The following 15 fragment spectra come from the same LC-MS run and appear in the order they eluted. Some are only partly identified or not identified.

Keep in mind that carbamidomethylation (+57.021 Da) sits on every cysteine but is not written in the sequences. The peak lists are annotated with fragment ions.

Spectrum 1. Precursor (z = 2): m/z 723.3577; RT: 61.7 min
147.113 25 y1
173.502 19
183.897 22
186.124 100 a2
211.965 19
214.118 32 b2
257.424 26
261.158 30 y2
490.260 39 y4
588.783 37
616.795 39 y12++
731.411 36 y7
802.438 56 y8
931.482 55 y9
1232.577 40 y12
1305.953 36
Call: NVGPM[Oxidation]EAGALTQNK
Estimated probability: 0.99

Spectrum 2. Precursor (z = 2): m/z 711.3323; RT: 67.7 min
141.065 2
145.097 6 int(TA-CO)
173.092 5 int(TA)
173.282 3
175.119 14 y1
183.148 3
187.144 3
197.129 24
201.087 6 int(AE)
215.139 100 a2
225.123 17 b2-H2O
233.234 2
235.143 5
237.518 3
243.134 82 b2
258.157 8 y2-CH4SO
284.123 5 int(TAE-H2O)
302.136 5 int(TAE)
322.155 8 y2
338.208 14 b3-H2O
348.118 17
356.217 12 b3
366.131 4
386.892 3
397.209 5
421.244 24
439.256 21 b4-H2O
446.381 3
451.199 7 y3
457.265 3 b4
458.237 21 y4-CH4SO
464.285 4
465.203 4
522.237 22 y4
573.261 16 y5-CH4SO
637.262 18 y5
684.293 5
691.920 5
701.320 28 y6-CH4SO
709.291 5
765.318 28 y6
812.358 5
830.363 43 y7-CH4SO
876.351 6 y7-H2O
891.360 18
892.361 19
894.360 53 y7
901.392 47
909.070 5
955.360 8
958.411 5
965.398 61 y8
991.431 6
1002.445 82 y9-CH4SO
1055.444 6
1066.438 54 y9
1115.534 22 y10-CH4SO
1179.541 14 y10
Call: ELLTAEQDAEM[Oxidation]R
Estimated probability: 0.99

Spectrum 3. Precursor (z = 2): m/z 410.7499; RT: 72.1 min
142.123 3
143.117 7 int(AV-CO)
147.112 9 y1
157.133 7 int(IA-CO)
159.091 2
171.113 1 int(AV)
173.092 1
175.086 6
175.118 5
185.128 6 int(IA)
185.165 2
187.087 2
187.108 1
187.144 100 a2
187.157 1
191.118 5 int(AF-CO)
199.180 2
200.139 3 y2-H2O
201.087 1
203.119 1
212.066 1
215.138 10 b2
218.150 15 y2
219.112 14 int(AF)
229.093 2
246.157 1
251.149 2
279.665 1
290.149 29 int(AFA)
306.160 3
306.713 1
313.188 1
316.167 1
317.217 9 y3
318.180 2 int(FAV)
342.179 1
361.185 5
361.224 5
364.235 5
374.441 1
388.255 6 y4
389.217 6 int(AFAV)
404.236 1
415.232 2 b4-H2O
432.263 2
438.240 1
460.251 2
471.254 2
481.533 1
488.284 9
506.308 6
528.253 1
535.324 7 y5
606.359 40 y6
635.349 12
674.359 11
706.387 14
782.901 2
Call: TIAFAVAK
Estimated probability: 0.99

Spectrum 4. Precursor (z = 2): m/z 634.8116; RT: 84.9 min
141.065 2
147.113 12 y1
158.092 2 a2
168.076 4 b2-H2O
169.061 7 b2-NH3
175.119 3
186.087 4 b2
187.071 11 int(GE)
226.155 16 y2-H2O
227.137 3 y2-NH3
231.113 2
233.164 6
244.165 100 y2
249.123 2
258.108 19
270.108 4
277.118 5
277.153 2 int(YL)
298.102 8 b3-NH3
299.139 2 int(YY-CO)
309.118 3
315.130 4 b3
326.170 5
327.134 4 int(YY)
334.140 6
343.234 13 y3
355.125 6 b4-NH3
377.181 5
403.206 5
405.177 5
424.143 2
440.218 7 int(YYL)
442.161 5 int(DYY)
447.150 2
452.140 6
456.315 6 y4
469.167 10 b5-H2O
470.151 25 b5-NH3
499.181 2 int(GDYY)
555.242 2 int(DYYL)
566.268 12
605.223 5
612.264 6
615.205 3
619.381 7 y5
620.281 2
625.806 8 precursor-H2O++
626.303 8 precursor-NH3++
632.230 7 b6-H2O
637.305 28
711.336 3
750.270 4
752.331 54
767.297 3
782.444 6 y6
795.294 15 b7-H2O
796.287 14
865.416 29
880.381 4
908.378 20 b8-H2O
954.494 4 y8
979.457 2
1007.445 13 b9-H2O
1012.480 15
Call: QGEGDYYLVPK
Estimated probability: 0.99

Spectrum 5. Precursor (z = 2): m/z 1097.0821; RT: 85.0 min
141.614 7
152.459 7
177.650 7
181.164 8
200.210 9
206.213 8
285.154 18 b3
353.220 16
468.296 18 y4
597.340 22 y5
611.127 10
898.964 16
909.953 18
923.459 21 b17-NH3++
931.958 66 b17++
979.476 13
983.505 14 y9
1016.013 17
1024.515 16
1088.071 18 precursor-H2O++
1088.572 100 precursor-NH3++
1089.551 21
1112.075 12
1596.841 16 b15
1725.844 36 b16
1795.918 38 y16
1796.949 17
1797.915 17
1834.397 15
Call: QVGIPSELRTEGLTDEHIAK
Estimated probability: 0.90

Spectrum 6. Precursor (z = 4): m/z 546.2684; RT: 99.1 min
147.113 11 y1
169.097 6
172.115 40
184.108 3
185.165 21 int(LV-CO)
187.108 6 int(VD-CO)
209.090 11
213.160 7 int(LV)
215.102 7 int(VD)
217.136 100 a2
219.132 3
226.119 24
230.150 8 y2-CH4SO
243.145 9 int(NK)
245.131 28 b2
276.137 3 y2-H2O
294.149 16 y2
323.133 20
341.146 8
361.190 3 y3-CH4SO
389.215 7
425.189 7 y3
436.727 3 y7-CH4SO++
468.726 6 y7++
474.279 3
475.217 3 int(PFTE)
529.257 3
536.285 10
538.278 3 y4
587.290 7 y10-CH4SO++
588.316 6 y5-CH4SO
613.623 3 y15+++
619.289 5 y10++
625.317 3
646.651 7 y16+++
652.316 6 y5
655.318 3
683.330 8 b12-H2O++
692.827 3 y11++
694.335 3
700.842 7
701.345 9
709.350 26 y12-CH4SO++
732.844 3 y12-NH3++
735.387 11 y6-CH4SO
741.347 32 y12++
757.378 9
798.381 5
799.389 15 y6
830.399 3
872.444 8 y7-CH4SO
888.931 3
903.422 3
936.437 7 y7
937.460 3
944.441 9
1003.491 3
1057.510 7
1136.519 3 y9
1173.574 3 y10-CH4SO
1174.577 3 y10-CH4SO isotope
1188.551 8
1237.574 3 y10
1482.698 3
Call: MLVDNKPFTEAHFNLMM[Oxidation]K
Estimated probability: 0.98

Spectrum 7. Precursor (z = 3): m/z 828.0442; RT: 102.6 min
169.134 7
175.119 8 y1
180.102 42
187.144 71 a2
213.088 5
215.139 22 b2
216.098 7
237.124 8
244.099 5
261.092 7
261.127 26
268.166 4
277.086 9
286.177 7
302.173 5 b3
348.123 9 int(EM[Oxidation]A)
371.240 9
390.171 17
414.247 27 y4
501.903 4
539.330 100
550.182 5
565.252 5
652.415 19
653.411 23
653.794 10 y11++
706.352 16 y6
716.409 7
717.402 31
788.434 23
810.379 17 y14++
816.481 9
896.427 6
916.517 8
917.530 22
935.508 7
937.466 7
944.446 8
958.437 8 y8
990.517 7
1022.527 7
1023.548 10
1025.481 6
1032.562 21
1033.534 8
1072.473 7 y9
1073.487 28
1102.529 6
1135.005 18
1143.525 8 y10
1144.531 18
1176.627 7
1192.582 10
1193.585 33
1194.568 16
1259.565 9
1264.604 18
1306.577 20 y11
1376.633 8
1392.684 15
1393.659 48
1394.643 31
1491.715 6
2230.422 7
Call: TLSDEM[Oxidation]AVEAIYANHDYEPAAR
Estimated probability: 0.90

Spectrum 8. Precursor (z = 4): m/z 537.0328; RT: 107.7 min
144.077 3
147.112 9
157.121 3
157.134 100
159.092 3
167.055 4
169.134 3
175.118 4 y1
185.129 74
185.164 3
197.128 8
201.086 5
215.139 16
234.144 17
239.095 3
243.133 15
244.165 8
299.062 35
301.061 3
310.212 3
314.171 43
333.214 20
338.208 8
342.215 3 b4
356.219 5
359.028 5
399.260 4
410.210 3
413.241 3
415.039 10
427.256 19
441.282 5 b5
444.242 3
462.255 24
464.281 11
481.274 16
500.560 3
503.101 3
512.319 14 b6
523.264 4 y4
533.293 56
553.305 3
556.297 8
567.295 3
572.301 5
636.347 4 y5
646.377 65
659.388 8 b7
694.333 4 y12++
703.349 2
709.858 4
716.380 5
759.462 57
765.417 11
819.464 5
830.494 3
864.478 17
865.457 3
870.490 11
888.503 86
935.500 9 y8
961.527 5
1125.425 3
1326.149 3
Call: KGGVVAFVDAEHALDINYAR
Estimated probability: 0.90
Probable second peptide in the scan: ALELLAEVSK (2+), giving 147.112 (y1) | 185.129 (b2) | 234.144 (y2) | 314.171 (b3) | 333.214 (y3) | 427.256 (b4) | 462.255 (y4) | 533.293 (y5) | 646.377 (y6) | 759.462 (y7) | 888.503 (y8)

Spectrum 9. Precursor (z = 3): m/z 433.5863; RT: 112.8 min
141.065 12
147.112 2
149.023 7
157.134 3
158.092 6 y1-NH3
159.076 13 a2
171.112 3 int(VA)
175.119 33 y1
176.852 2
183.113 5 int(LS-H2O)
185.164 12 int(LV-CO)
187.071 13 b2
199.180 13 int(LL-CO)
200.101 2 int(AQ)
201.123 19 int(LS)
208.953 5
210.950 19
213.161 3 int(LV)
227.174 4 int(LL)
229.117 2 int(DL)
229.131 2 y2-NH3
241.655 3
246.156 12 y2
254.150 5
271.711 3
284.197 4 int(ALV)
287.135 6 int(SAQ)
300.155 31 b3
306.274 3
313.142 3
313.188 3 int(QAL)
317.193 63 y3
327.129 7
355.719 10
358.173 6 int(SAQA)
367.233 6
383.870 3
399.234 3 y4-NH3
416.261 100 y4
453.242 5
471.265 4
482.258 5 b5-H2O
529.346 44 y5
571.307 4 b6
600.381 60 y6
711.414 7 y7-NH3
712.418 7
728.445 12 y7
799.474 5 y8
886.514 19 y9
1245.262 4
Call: ADLLSAQALVAAR
Estimated probability: 0.99

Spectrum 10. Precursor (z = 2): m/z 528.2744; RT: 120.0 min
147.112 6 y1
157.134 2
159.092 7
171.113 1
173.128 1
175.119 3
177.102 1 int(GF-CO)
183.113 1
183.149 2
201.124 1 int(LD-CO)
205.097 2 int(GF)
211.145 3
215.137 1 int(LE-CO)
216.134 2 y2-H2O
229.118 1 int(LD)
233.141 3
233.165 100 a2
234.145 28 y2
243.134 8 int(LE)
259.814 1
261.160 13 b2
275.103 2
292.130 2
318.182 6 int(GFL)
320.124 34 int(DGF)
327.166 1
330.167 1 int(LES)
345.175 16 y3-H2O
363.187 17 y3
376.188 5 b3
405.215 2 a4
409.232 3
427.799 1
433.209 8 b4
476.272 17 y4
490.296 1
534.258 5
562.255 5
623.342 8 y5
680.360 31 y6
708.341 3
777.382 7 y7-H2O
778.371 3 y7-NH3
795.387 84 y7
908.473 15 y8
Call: FLDGFLESK
Estimated probability: 0.99

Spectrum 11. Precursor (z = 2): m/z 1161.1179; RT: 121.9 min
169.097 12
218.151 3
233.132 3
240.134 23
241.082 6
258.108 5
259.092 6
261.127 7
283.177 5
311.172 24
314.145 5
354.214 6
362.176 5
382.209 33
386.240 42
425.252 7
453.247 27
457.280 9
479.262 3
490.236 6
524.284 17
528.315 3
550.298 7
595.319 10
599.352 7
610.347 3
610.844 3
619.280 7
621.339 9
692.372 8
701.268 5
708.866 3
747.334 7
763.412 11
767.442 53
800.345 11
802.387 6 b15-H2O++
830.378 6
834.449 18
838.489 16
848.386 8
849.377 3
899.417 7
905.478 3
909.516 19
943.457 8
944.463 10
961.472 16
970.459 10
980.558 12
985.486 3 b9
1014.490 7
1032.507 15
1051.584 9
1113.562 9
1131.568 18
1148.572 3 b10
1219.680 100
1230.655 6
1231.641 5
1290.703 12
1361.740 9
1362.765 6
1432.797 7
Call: RLSTPDTDVYLDGTSLEVIVK
Estimated probability: 0.60
Alternative assignments: anything else 0.40

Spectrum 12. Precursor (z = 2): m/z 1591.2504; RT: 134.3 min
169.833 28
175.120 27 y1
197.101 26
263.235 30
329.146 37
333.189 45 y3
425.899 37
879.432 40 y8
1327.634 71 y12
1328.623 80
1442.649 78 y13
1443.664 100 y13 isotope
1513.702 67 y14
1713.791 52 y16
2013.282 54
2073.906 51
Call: IYVGNLSYSLDDQSLADTFAEFGNVESAR
Estimated probability: 0.90

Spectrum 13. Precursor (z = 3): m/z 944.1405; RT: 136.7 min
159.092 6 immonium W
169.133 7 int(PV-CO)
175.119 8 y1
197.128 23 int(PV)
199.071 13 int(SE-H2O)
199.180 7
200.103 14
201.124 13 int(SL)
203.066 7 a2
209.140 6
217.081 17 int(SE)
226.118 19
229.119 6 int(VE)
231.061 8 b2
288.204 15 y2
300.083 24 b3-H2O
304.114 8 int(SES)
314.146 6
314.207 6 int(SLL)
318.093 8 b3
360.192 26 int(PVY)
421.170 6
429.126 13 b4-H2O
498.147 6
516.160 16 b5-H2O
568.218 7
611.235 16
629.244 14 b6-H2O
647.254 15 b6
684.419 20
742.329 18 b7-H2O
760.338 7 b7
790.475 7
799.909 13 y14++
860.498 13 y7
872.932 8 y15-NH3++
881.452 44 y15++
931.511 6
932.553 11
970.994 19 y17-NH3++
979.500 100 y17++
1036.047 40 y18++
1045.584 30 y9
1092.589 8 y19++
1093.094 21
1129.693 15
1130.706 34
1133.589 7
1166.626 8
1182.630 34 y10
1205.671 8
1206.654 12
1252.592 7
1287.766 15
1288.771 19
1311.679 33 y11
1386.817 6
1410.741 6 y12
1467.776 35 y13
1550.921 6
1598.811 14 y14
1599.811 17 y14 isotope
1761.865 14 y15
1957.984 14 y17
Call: DDSESLLLPVYMGVEHNAASW[Oxidation]LVLR
Estimated probability: 0.99

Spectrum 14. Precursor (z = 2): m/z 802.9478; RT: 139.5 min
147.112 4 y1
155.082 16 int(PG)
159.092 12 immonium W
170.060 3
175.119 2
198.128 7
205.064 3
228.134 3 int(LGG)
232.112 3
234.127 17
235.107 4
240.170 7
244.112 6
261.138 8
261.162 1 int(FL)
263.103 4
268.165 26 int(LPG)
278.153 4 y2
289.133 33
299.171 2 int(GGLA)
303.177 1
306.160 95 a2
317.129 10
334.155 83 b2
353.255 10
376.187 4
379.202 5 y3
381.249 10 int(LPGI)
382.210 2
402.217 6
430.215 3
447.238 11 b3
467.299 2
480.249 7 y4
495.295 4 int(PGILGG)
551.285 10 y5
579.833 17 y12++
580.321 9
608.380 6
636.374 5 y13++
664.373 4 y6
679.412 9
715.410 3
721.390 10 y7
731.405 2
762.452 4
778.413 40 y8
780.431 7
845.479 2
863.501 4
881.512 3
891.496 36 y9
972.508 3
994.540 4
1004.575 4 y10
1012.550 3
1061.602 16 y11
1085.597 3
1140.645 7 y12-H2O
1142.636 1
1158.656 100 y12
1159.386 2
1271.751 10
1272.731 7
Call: WFLPGILGGLATTMK
Estimated probability: 0.99

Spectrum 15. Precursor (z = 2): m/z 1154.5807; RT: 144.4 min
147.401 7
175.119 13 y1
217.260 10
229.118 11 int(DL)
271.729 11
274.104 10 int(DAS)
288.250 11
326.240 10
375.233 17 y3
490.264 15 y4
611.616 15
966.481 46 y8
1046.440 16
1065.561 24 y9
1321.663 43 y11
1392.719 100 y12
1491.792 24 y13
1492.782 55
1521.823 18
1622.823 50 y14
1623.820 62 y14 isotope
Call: ADLDASLMVAQQVEAYLDTVR
Estimated probability: 0.90

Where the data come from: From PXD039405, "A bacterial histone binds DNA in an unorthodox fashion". The sample: organism: Bdellovibrio bacteriovorus; material: cells; extract: whole cell extract; method: Q Exactive, HCD, 120 min gradient. Peptides were generated by digestion with trypsin. Frag. method: HCD.